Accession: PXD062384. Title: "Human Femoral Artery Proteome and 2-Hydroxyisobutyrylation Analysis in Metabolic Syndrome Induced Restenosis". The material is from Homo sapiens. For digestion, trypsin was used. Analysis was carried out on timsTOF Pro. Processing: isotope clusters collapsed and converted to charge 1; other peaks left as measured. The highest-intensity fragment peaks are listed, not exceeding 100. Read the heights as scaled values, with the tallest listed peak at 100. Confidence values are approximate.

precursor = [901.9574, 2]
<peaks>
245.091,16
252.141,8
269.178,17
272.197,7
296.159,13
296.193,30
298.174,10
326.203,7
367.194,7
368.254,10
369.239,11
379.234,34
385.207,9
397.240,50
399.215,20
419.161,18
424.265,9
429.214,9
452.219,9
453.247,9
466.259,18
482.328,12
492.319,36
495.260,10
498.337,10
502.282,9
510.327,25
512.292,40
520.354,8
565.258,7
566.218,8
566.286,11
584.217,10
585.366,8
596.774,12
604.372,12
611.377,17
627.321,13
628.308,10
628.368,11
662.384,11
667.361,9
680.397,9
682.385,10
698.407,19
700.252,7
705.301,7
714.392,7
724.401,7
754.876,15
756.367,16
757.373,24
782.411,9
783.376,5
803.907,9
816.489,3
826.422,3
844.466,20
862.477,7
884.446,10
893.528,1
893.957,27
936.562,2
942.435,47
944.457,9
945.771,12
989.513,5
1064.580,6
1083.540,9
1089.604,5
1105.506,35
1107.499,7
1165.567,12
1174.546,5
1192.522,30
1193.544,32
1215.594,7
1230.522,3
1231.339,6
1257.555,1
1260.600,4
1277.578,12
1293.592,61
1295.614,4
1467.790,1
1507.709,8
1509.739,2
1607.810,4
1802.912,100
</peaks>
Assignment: PVVTLTSYWEDISHR
Posterior probability: 99%
Error: +0.2 ppm
Source protein: Myoferlin (MYOF, Q9NZM1)
Measured neutral mass: 1801.900 Da
Interpreted peaks: 296.193: b3, 379.234: b4-H2O, 397.240: b4, 399.215: y3, 492.319: b5-H2O, 495.260: y4-NH3, 510.327: b5, 512.292: y4, 596.774: y9^2, 611.377: b6, 627.321: y5, 680.397: b7-H2O, 698.407: b7, 756.367: y6, 803.907: y13^2, 942.435: y7, 1105.506: y8, 1174.546: y9-H2O, 1192.522: y9, 1293.592: y10, 1507.709: y12, 1802.912: precursor